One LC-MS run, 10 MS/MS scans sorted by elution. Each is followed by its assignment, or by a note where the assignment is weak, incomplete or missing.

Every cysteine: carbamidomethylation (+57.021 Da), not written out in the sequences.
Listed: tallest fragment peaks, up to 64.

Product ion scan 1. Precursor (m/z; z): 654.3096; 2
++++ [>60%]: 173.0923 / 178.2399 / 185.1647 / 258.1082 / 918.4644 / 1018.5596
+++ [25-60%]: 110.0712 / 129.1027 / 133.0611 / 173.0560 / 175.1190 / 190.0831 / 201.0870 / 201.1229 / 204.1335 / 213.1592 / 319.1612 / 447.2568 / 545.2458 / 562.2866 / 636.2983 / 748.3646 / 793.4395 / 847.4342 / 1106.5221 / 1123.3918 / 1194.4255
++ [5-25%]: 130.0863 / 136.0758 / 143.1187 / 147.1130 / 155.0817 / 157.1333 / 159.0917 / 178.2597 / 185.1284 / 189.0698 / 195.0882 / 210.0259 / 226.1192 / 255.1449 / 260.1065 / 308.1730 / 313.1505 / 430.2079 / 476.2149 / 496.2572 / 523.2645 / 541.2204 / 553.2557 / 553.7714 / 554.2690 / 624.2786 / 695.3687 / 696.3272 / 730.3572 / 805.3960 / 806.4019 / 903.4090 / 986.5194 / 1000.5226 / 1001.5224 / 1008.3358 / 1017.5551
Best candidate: AEGMAVWDKDGK at M+1
Est. probability: 99%
Formula: C56H87N15O19S | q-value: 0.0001
Assigned peaks: y1 = 147.1130, y2 = 204.1335, y3 = 319.1612, y4 = 447.2568, y5 = 562.2866, y6 = 748.3646, y7 = 847.4342, y8 = 918.4644, y10 = 1106.5221, y10++ = 553.7714, b2 = 201.0870, b3 = 258.1082, y1-H2O = 129.1027, y1-NH3 = 130.0863, y6-H2O = 730.3572, a2 = 173.0923, internal GMA = 260.1065, internal WDK = 430.2079, imm. W = 159.0917, y10++ 13C = 554.2690

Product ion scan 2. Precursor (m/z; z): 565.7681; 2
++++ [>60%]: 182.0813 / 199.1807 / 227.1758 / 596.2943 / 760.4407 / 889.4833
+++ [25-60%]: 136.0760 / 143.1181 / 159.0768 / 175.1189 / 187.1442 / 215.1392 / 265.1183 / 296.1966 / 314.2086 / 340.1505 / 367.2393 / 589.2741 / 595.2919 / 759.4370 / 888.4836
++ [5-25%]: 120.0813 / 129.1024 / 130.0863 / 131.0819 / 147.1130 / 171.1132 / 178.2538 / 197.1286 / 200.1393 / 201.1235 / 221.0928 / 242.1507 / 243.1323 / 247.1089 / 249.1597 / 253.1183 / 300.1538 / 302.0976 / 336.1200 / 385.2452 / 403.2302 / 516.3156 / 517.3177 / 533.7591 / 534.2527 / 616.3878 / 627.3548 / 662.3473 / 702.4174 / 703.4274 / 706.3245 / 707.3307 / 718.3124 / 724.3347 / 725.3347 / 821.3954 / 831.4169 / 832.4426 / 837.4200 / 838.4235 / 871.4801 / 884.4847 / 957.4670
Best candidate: EYIEPMGYK at M+1
Est. probability: 85%
Formula: C52H76N10O16S | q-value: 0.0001
Assigned peaks: y1 = 147.1130, y5 = 595.2919, y6 = 724.3347, y7 = 837.4200, y1-H2O = 129.1024, y1-NH3 = 130.0863, y6-H2O = 706.3245, a2 = 265.1183, imm. Y = 136.0760, y5 13C = 596.2943, y6-H2O 13C = 707.3307, y6 13C = 725.3347, y7 13C = 838.4235

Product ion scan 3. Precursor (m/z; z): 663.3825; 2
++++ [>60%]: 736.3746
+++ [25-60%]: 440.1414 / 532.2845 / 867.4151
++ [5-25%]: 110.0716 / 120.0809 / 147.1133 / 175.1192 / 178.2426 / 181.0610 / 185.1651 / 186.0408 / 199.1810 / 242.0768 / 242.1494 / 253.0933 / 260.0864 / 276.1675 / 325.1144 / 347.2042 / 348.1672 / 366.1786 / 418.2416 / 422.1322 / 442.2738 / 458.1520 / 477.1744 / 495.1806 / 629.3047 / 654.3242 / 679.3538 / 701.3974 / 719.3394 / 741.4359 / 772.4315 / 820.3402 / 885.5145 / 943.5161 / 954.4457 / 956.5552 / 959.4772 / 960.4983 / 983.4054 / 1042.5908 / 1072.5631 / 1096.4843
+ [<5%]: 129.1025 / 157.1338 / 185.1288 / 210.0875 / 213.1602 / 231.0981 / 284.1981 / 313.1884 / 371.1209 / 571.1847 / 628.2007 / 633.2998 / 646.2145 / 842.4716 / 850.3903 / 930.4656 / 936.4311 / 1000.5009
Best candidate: GAIQALAAQNLAGK
Est. probability: 85%
Formula: C57H100N18O18 | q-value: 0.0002
Assigned peaks: y1 = 147.1133, y7 = 701.3974, y8 = 772.4315, y9 = 885.5145, y10 = 956.5552, b3 = 242.1494, y1-H2O = 129.1025

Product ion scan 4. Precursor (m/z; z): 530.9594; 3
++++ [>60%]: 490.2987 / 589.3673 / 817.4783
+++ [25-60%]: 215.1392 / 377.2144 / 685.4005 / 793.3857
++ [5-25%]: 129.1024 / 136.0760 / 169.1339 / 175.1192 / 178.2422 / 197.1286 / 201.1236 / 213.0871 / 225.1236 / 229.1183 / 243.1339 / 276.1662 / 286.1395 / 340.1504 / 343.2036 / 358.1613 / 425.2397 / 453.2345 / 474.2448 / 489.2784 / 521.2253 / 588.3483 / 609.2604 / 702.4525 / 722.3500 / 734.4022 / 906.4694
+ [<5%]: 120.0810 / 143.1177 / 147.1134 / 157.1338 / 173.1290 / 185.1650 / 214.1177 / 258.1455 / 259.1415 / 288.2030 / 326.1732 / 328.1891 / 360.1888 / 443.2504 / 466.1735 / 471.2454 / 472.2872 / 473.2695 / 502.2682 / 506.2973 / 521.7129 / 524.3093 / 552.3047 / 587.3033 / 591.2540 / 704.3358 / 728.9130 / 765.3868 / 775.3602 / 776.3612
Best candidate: EHLNN(+0.98)LAIPVGSLGR
Est. probability: 50%
Could also be: EHLN(+0.98)NLAIPVGSLGR (confidence 40%)
Assigned peaks (best match): y1 = 175.1192, y5 = 489.2784, y6 = 588.3483, y7 = 685.4005, y7++ = 343.2036, b5 = 609.2604, b6 = 722.3500, b7 = 793.3857, b8 = 906.4694, b9++ = 502.2682, b5-H2O = 591.2540, b6-H2O = 704.3358, b7-NH3 = 776.3612, a7 = 765.3868, internal GSL = 258.1455

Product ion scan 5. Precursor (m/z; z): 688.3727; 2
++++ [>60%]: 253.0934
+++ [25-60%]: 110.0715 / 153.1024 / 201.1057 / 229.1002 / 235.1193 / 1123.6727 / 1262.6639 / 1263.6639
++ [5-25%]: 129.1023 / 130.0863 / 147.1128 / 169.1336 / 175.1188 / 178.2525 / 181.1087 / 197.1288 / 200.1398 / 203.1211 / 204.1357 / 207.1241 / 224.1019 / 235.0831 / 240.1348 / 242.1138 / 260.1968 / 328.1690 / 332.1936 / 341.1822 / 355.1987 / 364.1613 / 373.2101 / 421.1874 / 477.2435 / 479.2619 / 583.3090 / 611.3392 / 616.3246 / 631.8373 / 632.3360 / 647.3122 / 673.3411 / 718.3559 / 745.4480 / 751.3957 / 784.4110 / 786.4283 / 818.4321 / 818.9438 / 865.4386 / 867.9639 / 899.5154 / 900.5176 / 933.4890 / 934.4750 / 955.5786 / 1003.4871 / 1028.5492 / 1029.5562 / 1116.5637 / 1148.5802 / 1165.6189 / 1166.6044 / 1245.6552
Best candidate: IPHEIIGHFGAGK
Est. probability: 90%
Formula: C64H98N18O16 | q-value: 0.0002
Assigned peaks: y1 = 147.1128, y2 = 204.1357, y4 = 332.1936, y5 = 479.2619, y6 = 616.3246, y7 = 673.3411, y8 = 786.4283, y9 = 899.5154, y10 = 1028.5492, y11 = 1165.6189, y11++ = 583.3090, y12 = 1262.6639, y12++ = 631.8373, b4 = 477.2435, y1-H2O = 129.1023, y1-NH3 = 130.0863, y11-NH3 = 1148.5802, y12-NH3 = 1245.6552, internal PHE = 364.1613, imm. H = 110.0715, y9 13C = 900.5176

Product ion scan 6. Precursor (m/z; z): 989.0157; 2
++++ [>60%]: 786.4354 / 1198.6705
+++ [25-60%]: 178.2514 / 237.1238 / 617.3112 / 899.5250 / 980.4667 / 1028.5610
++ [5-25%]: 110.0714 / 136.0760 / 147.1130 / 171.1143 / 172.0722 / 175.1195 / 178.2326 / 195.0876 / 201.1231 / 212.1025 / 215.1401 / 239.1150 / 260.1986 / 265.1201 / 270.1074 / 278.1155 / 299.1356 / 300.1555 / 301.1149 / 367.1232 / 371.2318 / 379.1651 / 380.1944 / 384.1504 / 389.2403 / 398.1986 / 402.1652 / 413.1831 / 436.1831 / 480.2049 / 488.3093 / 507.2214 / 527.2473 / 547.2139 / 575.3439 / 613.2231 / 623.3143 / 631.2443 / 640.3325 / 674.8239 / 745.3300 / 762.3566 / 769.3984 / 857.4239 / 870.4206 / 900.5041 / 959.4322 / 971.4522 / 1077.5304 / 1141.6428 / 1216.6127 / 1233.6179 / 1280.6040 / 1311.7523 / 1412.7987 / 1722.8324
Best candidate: TYNGETIGIELPNSVELK
Est. probability: 99%
Formula: C87H141N21O31 | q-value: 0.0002
Assigned peaks: y1 = 147.1130, y2 = 260.1986, y3 = 389.2403, y4 = 488.3093, y5 = 575.3439, y7 = 786.4354, y8 = 899.5250, y9 = 1028.5610, y10 = 1141.6428, y11 = 1198.6705, y12 = 1311.7523, y13 = 1412.7987, b2 = 265.1201, b3 = 379.1651, b4 = 436.1831, y3-H2O = 371.2318, y7-NH3 = 769.3984, b5-H2O = 547.2139, a2 = 237.1238, internal IG = 171.1143, internal NG = 172.0722, internal PN = 212.1025, internal TI = 215.1401, internal YN = 278.1155, internal PNS = 299.1356, internal GIE = 300.1555, internal NGE = 301.1149, internal NGET = 402.1652, internal PNSVE = 527.2473, internal PNSVEL = 640.3325, imm. Y = 136.0760

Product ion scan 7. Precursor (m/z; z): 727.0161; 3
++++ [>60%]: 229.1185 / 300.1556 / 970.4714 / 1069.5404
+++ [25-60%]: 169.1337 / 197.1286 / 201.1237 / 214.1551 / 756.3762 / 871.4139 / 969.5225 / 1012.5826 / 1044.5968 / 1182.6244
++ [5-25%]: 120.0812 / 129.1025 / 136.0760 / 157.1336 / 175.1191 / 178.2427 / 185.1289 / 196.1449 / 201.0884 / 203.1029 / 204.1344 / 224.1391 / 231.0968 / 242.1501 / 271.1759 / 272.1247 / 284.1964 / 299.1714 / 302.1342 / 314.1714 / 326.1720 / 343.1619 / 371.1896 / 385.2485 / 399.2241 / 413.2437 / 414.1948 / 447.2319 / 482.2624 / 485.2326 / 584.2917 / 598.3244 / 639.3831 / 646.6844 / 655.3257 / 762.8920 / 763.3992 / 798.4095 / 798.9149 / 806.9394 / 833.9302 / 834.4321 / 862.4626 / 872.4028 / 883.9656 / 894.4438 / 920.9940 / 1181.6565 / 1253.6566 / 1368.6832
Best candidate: TEAMEAEFEEPYILIHEK
Est. probability: 50%
Assigned peaks: y5 = 639.3831, y8 = 1012.5826, b2 = 231.0968, b3 = 302.1342, y1-H2O = 129.1025, y10-NH3 = 1253.6566, a2 = 203.1029, imm. F = 120.0812, imm. Y = 136.0760

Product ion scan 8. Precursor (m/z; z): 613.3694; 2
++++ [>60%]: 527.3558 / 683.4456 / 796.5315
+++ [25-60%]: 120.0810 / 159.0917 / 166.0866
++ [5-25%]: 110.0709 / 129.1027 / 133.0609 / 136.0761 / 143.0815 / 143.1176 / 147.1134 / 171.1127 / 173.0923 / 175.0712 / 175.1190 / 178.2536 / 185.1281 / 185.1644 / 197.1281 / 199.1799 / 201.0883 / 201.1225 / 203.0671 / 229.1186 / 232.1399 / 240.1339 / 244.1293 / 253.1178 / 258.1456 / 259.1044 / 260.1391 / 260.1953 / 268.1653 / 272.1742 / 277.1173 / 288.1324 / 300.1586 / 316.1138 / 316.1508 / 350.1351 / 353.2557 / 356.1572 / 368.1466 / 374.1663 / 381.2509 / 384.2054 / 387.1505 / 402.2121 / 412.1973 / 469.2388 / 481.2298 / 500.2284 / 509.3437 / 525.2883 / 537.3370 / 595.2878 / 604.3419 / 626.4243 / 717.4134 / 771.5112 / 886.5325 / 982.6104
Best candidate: AATWLGVPGLLK
Est. probability: 99%
Formula: C59H96N14O14 | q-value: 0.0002
Assigned peaks: y1 = 147.1134, y2 = 260.1953, y5 = 527.3558, y6 = 626.4243, y7 = 683.4456, y8 = 796.5315, y9 = 982.6104, b2 = 143.0815, b3 = 244.1293, y1-H2O = 129.1027, b4-H2O = 412.1973, internal PGL = 268.1653, internal PGLL = 381.2509, imm. W = 159.0917

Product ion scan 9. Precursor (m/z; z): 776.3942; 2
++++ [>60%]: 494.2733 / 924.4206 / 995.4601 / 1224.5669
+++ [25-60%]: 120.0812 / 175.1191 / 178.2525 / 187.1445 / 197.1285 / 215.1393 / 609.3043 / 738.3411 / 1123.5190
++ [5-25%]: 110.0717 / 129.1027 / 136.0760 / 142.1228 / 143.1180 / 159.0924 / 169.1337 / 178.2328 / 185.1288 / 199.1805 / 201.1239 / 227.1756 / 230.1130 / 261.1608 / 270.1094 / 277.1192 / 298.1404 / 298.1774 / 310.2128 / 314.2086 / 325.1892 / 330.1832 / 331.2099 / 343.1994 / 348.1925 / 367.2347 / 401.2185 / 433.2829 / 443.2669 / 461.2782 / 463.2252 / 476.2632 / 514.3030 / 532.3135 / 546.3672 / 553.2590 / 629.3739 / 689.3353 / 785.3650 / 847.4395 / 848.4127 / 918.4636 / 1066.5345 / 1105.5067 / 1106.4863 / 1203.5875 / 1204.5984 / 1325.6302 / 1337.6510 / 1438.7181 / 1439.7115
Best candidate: ITLTQAWEDYGVR
Est. probability: 99%
Formula: C70H106N18O22 | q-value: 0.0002
Assigned peaks: y1 = 175.1191, y3 = 331.2099, y4 = 494.2733, y5 = 609.3043, y6 = 738.3411, y7 = 924.4206, y8 = 995.4601, y9 = 1123.5190, y10 = 1224.5669, y11 = 1337.6510, b2 = 215.1393, y4-H2O = 476.2632, y9-H2O = 1105.5067, y9-NH3 = 1106.4863, y9-H2O++ = 553.2590, b2-H2O = 197.1285, b3-H2O = 310.2128, a2 = 187.1445, internal TQ = 230.1130, internal LTQ-H2O = 325.1892, internal LTQ = 343.1994, imm. Y = 136.0760, imm. W = 159.0924

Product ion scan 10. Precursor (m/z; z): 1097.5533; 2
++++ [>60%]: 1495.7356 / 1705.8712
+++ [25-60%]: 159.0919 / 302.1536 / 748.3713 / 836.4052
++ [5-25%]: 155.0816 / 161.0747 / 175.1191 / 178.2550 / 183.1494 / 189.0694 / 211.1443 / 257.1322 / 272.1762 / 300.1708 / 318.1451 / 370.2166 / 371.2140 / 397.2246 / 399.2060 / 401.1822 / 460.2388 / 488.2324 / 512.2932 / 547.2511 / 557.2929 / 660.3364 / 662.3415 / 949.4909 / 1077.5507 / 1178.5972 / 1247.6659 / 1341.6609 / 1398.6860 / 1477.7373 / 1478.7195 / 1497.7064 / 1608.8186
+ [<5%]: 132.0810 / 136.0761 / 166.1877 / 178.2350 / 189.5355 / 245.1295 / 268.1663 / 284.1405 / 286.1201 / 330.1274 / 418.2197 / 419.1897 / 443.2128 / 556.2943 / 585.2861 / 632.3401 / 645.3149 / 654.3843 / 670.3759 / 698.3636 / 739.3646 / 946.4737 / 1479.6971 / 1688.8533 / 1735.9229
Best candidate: GMLWPLPGYTQISSPFGWR at M+1
Est. probability: 75%
Could also be: GMIWPLPGYTQISSPFGWR at M+1 (confidence 25%)
Assigned peaks (best match): y1 = 175.1191, y3 = 418.2197, y5 = 662.3415, y7 = 836.4052, y8 = 949.4909, y9 = 1077.5507, y10 = 1178.5972, y11 = 1341.6609, y12 = 1398.6860, y13 = 1495.7356, y13++ = 748.3713, y14 = 1608.8186, y15 = 1705.8712, y16++ = 946.4737, b2 = 189.0694, b3 = 302.1536, b4 = 488.2324, b5 = 585.2861, b6 = 698.3636, y5-NH3 = 645.3149, y13-NH3 = 1478.7195, y13-H2O++ = 739.3646, y15-NH3 = 1688.8533, b3-H2O = 284.1405, a2 = 161.0747, a4 = 460.2388, a5 = 557.2929, a6 = 670.3759, internal PG = 155.0816, internal PL-CO = 183.1494, internal PL = 211.1443, internal PF = 245.1295, internal LPG = 268.1663, internal LW-CO = 272.1762, internal LW = 300.1708, internal PGY = 318.1451, internal LWP = 397.2246, internal PGYT = 419.1897, internal PGYTQ = 547.2511, internal PGYTQI = 660.3364, imm. Y = 136.0761, imm. W = 159.0919

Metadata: The material is from Moorella thermoacetica ATCC 39073. Sample conditions: strain: ATCC 39073. Proteins were subjected to digestion with trypsin. Run on Orbitrap Fusion Lumos, fragmented with HCD.